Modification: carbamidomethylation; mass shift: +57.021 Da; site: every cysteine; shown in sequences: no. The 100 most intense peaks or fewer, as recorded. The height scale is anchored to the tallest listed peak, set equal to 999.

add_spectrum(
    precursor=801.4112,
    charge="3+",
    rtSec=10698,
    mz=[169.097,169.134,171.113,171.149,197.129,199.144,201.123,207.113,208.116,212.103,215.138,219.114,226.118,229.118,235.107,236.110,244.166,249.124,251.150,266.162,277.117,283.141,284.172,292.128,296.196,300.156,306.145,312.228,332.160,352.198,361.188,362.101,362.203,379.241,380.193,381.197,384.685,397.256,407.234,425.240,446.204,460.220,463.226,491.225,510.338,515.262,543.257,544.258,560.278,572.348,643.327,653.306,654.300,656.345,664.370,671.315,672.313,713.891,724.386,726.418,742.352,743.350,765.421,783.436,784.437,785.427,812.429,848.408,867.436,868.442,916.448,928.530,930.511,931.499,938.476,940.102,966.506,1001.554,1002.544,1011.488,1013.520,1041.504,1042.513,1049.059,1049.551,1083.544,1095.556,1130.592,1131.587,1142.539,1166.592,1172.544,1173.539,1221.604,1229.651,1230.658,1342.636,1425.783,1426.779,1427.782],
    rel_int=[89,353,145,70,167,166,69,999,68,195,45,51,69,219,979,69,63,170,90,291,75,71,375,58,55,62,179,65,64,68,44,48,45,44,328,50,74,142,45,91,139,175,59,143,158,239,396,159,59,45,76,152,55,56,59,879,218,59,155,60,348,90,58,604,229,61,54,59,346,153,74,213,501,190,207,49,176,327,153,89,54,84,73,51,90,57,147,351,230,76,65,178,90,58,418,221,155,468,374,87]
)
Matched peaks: a2 207.11, b2 235.11, y7 783.44, y8 930.51, y13 1425.78, y11 1229.65, internal-PGGPAY 543.26, y2 284.17, y13 13C 1426.78, y10 1130.59, internal-PGGPA 380.19, y9 1001.55, y2-H2O 266.16, y10 13C 1131.59, y7 13C 784.44, y11 13C 1230.66, internal-PGG 212.10, b3 306.15, b5 460.22, internal-PGGPAY 13C 544.26, y4 510.34, y3 397.26, internal-PVVE 425.24, y13 13C2 1427.78, internal-APGG 283.14, b2 13C 236.11, internal-APG 226.12, a2 13C 208.12, internal-YAP 332.16, internal-VEA 300.16, y6 726.42, b9 848.41, y7-H2O 765.42, y12-NH3²⁺ 656.35, internal-PVV 296.20, internal-PGGPA 13C 381.20
Putative peptide: AYAPGGPAYQPVVEAFGTDILHK via the M+1 peak (probable, 90%)
Mods: none | Monoisotopic mass: 2400.2114 Da | From protein: Bifunctional coenzyme A synthase (COASY, Q13057) | Organism: Homo sapiens | Observed mass: 2401.212 Da (M+1 peak) | Order not shown by the fragments: A1-Y2, P4-G5, G6-Y9, P11-V12, T18-D19, H22-K23

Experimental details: Sample from Homo sapiens. Recorded for this sample: material: colon mucosa biopsy; clinical group: rheumatoid arthritis, gastrointestinal healthy; method: label-free LC-MS/MS, Q Exactive Plus, positive DDA. The peptides result from digestion with trypsin. Precursor fragmentation: HCD.